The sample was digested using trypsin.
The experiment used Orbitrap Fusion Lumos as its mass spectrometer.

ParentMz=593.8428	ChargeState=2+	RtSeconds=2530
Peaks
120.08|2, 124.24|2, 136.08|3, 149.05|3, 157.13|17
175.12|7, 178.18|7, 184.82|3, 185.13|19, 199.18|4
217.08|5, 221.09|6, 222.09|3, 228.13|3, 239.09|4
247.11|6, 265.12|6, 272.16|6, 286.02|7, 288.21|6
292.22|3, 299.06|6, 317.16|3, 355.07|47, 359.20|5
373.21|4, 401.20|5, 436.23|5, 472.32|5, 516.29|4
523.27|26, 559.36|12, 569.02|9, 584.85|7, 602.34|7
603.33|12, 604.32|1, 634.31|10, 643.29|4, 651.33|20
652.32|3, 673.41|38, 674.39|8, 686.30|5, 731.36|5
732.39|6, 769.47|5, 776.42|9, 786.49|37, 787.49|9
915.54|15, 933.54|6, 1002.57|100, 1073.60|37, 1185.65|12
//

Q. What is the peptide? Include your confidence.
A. IASELNSAILR
Estimated confidence: almost certain, 99%

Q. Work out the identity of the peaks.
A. 1002.57 y9 | 673.41 y6 | 1073.60 y10 | 786.49 y7 | 185.13 b2 | 157.13 a2 | 915.54 y8 | 559.36 y5 | 175.12 y1 | 584.85 precursor-H2O++ | 288.21 y2 | 272.16 b3 | 401.20 b4 | 217.08 int(SE) | 769.47 y7-NH3 | 472.32 y4 | 373.21 a4